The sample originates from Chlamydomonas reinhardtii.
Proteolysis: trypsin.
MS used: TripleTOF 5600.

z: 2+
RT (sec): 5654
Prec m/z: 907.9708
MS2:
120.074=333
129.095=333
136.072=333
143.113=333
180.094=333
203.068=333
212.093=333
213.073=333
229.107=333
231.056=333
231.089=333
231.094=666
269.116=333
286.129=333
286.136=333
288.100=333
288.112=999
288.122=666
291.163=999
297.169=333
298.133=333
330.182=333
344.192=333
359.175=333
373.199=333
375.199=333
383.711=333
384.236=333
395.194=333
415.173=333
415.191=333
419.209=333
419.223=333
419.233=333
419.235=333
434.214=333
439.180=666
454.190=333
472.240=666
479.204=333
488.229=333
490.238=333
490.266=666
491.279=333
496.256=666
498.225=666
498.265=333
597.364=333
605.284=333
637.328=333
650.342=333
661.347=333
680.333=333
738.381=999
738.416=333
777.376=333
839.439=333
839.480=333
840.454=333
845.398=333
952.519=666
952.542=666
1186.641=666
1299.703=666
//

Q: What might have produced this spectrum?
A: TEGLDLSFLTTFAGASGK - almost certain, 99%

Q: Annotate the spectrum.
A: 291.16 y3, 419.22 y5, 490.27 y6, 637.33 y7, 738.38 y8, 839.44 y9, 952.52 y10, 1299.70 y13, 650.34 y13 2+, 231.09 b2, 288.12 b3, 344.19 y4-H2O, 498.23 b5-H2O, 845.40 b8-H2O

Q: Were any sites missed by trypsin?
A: No site was missed.